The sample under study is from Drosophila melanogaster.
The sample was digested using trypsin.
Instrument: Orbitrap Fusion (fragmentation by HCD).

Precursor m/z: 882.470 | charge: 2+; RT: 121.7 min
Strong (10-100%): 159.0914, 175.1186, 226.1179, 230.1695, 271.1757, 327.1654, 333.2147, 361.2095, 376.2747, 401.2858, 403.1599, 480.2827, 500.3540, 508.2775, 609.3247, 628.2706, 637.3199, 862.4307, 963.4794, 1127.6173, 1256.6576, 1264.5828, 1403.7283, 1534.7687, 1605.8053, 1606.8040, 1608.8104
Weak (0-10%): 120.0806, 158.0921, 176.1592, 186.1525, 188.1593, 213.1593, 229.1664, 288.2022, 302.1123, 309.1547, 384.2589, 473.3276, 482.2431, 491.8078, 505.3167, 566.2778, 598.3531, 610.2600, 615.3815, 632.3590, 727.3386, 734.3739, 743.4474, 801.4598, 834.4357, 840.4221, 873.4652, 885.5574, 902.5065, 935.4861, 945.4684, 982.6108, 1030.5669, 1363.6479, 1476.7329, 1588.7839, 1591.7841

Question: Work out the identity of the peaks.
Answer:
  175.12 y(1) +R
  288.20 y(2) +I
  401.29 y(3) +I
  500.35 y(4) +V
  615.38 y(5) +D
  801.46 y(6) +W
  902.51 y(7) +T
  1030.57 y(8) +Q
  1127.62 y(9) +P
  1256.66 y(10) +E
  1403.73 y(11) +F
  361.21 b(1) +[TMT6plex]-M
  508.28 b(2) +F
  637.32 b(3) +E
  734.37 b(4) +P
  862.43 b(5) +Q
  963.48 b(6) +T
  1264.58 b(8) +WD
  1363.65 b(9) +V
  1476.73 b(10) +I
  158.09 y(1)-NH3
  271.18 y(2)-NH3
  384.26 y(3)-NH3
  598.35 y(5)-NH3
  945.47 b(6)-H2O
  333.21 a(1)
  480.28 a(2)
  609.32 a(3)
  834.44 a(5)
  935.49 a(6)
  873.47 prec-H2O²⁺
  213.16 VI internal
  226.12 PQ internal
  302.11 WD internal
  309.15 PQT-H2O internal
  327.17 PQT internal
  403.16 TWD internal
  628.27 PQTWD internal
  727.34 PQTWDV internal
  120.08 immonium F
  159.09 immonium W
  230.17 tag ion

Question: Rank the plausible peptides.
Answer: [TMT6plex]-MFEPQTWDVIIR
Confidence: high, 99%